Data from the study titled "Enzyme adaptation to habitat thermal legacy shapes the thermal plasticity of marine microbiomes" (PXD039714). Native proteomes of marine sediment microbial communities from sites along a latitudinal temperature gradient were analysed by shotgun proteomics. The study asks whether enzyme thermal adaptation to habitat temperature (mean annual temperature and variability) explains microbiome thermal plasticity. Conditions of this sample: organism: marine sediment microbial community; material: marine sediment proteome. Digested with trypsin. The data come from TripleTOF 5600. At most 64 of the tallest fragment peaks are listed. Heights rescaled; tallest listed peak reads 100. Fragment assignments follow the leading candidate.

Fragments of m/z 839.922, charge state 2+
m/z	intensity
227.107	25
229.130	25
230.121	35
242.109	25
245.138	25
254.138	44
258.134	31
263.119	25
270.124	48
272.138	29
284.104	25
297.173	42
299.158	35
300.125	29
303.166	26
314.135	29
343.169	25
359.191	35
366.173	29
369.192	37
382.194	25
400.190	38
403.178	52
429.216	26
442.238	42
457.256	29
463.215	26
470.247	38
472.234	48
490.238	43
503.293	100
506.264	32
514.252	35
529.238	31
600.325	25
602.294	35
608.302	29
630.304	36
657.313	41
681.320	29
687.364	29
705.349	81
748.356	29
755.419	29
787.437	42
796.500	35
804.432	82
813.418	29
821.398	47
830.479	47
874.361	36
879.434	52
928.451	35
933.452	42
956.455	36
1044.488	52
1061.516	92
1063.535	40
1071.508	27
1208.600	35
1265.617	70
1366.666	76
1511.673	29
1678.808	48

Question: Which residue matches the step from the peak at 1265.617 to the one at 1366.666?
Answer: The separation is 101.049, consistent with threonine (T) at residue mass 101.048.

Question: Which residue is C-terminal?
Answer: The residue is arginine (R).

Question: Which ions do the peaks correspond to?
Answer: y5+ = 503.293, y7+ +SD = 705.349, y8+ +V = 804.432, y9+ +E = 933.452, y11+ +FQ = 1208.600, y12+ +G = 1265.617, y13+ +T = 1366.666, b10+ = 1061.516, b6-H2O+ = 600.325, b10-NH3+ = 1044.488

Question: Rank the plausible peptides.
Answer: AIQTGFQEVSDGLASR (prob. 99%)